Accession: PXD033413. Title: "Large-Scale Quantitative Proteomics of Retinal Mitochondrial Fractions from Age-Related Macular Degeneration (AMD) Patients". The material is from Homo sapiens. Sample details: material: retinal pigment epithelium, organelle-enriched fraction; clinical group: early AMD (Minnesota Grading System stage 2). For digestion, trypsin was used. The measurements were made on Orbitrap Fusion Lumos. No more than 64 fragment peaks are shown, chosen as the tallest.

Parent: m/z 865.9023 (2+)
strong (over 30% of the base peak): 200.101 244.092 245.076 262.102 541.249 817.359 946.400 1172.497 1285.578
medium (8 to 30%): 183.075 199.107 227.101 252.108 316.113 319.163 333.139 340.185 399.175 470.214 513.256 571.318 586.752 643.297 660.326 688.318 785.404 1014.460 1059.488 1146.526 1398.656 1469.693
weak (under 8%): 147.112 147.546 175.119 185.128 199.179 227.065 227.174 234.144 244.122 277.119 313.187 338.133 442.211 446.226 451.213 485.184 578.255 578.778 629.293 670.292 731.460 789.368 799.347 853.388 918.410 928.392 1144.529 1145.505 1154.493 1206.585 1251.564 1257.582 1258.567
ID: GGHFAAFEEPELLAQD
Estimated probability: 99%
Modifications: none; Elemental formula: C78H111N19O26; Theoretical neutral mass: 1729.7948 Da; Precursor error: -2.7 ppm; Intensity explained: 82%; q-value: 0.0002; Source protein: Epoxide hydrolase 1 (EPHX1, P07099); Position in protein: 429-444; Taxon: Homo sapiens; Precursor neutral mass: 1729.790 Da; Peptide ends: one end was not made by the enzyme; Order not shown by the fragments: G1-H3, P10-E11, Q15-D16
Matched peaks:
mz,ion
185.128,int LA
199.107,int EP-CO
199.179,int LL-CO
200.101,int AQ
227.101,int EP
227.174,int LL
244.092,y2-H2O
245.076,y2-NH3
252.108,b3
262.102,y2
277.119,int FE
313.187,int LAQ
316.113,y3-NH3
333.139,y3
340.185,int PEL
399.175,b4
446.226,y4
470.214,b5
485.184,int EEPE
513.256,a6
541.249,b6
586.752,b11++
643.297,b12++
660.326,a7
688.318,b7
785.404,y7
789.368,a8
799.347,b8-H2O
817.359,b8
918.410,a9
928.392,b9-H2O
946.400,b9
1154.493,b11-H2O
1172.497,b11
1257.582,a12
1285.578,b12
1398.656,b13
1469.693,b14